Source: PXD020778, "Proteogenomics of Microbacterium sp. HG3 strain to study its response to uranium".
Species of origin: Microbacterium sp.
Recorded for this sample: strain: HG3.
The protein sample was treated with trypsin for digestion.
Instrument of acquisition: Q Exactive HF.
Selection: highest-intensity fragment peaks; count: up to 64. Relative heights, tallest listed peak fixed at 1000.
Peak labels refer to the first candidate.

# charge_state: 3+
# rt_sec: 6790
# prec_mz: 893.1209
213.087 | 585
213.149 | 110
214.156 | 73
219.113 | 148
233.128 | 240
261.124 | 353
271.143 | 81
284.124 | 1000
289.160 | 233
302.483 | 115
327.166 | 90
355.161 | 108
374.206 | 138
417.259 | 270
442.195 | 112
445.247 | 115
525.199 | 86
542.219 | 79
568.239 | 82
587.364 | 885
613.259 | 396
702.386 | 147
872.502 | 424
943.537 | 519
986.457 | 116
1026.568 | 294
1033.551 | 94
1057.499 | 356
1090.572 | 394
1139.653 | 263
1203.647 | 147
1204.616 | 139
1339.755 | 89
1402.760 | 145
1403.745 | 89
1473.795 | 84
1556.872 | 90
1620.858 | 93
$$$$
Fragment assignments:
- 289.160: y2+
- 417.259: y3+
- 587.364: y5+
- 702.386: y6+
- 872.502: y8+
- 943.537: y9+
- 1090.572: y10+
- 1203.647: y11+
- 1402.760: y13+
- 1473.795: y14+
- 1620.858: y15+
- 284.124: b3+
- 355.161: b4+
- 442.195: b5+
- 613.259: b7+
- 986.457: b10+
- 1057.499: b11+
- 1026.568: y10-CH4SO+
- 1139.653: y11-CH4SO+
- 327.166: a4+
- 213.087: int(PD)
- 219.113: int(AF)
- 233.128: int(PY-CO)
- 261.124: int(PY)
- 271.143: int(AAQ)
- 374.206: int(PYL)
- 445.247: int(PYLA)
- 542.219: int(PDASGN)
Sequence: APDASGNPYLAFAAQLM(+15.99)AGLDGIKNR [50%] / APDASGNPYLAFAAQLM(+15.99)AGIDGIKNR [50%]
The sequence fits with Ile and with Leu.